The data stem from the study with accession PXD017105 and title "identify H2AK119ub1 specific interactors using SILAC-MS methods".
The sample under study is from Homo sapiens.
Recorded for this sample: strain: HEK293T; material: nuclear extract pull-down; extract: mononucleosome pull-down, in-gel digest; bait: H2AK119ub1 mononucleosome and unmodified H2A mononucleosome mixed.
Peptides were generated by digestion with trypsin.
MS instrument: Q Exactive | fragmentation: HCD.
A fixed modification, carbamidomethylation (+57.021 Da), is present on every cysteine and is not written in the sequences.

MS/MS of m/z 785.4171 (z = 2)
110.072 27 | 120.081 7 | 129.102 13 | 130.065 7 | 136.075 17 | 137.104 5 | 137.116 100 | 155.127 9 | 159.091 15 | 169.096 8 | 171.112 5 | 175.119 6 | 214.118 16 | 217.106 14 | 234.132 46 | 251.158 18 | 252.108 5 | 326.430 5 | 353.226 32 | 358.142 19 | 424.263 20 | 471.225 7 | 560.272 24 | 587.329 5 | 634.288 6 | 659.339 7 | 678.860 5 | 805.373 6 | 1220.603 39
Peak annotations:
imm Y: 136.075
y1-18: 137.116
y1: 155.127
b2: 214.118
y3: 353.226
internal PME: 358.142
y4: 424.263
internal PMEL: 471.225
y5: 587.329
internal PMELY: 634.288
y11(2+): 678.860
y10: 1220.603
ID: VNK[Label:13C(6)15N(2)]PMELYYAPTK[Label:13C(6)15N(2)] [99%]
Modifications: a heavy SILAC label on K3 and a heavy SILAC label on K13 | Formula: C60[13C]12H112N12[15N]4O20S | Mass error: -3.0 ppm | Backbone bonds with an ion: 6 of 12 | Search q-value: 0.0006 | Organism: Homo sapiens | Order not shown by the fragments: V1-N2, P4-Y8, P11-T12